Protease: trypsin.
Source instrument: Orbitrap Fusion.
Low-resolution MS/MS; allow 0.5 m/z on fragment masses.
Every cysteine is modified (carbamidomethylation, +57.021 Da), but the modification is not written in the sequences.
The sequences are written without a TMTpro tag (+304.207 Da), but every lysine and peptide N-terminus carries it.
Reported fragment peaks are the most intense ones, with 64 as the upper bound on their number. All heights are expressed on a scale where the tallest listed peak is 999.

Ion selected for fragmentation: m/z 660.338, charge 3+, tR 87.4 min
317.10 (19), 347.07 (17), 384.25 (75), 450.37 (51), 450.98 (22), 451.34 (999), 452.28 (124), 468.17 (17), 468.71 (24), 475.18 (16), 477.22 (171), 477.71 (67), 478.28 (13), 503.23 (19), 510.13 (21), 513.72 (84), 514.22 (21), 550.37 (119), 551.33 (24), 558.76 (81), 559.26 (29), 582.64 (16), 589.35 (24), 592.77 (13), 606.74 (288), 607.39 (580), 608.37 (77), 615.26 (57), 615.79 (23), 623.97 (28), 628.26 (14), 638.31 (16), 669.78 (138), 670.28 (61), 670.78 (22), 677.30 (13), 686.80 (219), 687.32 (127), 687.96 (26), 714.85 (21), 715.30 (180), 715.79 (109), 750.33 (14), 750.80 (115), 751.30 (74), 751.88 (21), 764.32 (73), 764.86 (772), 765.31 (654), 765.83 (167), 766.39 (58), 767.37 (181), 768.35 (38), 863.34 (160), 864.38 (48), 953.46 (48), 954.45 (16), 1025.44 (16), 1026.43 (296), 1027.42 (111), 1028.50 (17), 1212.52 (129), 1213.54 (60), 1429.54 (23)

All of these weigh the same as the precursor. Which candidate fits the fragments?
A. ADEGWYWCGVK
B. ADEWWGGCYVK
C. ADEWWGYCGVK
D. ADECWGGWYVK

A fits best. b and y ions that find a matching peak: 13 for A, 3 for B, 7 for C and 4 for D.

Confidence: 99%
Assignments: 451.34 = y1; 550.37 = y2; 607.39 = y3; 767.37 = y4; 384.25 = y4 2+; 953.46 = y5; 477.22 = y5 2+; 558.76 = y6 2+; 677.30 = b4; 863.34 = b5; 1026.43 = b6; 513.72 = b6 2+; 1212.52 = b7; 606.74 = b7 2+; 686.80 = b8 2+; 1429.54 = b9; 715.30 = b9 2+; 764.86 = b10 2+; 589.35 = y3-H2O; 452.28 = y1 isotope; 551.33 = y2 isotope; 608.37 = y3 isotope; 768.35 = y4 isotope; 864.38 = b5 isotope; 954.45 = y5 isotope; 1027.42 = b6 isotope; 1213.54 = b7 isotope